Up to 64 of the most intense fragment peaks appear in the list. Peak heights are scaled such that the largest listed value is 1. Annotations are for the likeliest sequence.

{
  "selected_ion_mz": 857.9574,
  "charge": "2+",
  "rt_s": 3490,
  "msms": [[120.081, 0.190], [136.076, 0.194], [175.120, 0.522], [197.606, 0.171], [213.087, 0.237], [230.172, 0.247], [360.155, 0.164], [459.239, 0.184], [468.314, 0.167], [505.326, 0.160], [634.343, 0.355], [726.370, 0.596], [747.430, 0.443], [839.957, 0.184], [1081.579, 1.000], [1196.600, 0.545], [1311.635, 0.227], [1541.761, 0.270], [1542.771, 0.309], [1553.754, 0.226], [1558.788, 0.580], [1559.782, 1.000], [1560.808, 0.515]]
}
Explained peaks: [(175.120, "y(1)"), (726.370, "y(6)"), (1081.579, "y(9)"), (1196.600, "y(10)"), (1311.635, "y(11)"), (634.343, "b(3)"), (747.430, "b(4)"), (459.239, "y(4)-NH3"), (136.076, "imm Y")]
Likeliest peptide: (+304.21)-VDDLLESYMGIR [99%]
Chemical formula: C69[13C]7H124N16[15N]2O24S; Theoretical neutral mass: 1713.8932 Da; Error: +4.1 ppm; Matched intensity: 48%; Cleavages seen: 6 of 11; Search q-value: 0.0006; Precursor neutral mass: 1713.900 Da

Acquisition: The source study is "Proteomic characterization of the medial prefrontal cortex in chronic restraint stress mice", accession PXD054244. The sample material stems from Mus musculus. Experimental condition: material: medial prefrontal cortex. Enzyme: trypsin. Mass spectrometer used: Orbitrap Fusion Lumos.